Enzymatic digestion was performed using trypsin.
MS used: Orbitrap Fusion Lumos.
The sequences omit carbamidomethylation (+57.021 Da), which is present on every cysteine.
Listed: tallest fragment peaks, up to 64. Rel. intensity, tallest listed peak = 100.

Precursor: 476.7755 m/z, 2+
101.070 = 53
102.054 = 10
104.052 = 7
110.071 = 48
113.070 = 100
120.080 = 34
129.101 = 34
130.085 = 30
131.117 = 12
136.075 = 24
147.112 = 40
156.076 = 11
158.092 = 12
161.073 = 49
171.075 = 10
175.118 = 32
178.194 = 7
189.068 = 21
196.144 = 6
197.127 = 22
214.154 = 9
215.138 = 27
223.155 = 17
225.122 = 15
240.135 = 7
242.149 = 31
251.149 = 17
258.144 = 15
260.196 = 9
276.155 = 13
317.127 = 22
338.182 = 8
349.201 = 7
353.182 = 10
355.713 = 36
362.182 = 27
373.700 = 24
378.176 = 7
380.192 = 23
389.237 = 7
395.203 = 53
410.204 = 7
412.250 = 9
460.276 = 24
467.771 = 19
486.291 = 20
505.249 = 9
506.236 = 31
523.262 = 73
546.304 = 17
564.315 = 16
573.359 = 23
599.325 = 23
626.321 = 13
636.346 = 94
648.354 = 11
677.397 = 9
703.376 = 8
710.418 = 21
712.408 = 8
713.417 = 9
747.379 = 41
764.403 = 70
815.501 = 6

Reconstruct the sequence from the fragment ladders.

The precursor appears at m/z 476.7755 with charge 2+; its neutral mass is 951.536 Da.

Here is the y series, read from the C-terminus and starting from water plus a proton (19.018):
y1 147.112: +128.094 = K
y2 276.155: +129.043 = E
y3 389.237: +113.082 = L/I
y4 460.276: +71.039 = A
y5 573.359: +113.083 = L/I
y6 710.418: +137.059 = H
Between the last y ion and the whole peptide (MH+): 242.13 = tentatively E + L/I, or K + N, order unknown

From the N-terminus, the b series, with one proton (1.007) as its origin:
b(n) 380.192: +379.185 = an open gap
b(n) 564.315: +184.123 = tentatively A + L/I, order unknown
b(n) 677.397: +113.082 = L/I
The last b ion falls 257.14 short of MH+ minus water, which corresponds to tentatively A + W, or E + K, or R + T, order unknown

Result: [242.13 Da]HLALEK, incomplete where a mass is shown. Leu and Ile weigh the same, so both are written L.

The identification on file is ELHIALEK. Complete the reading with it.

242.13: EL, 242.127 by calculation
The whole peptide comes to 951.539 Da, against 951.536 measured.

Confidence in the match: 0.99
Annotated peaks: a1+ (102.054) | imm H (110.071) | y1-H2O+ (129.101) | y1-NH3+ (130.085) | y1+ (147.112) | a2+ (215.138) | b2-H2O+ (225.122) | y2-H2O+ (258.144) | y2+ (276.155) | y6++ (355.713) | b3-H2O+ (362.182) | b3+ (380.192) | y3+ (389.237) | y7++ (412.250) | y4+ (460.276) | p-H2O++ (467.771) | b5-H2O+ (546.304) | b5+ (564.315) | y5+ (573.359) | b6+ (677.397) | y6+ (710.418)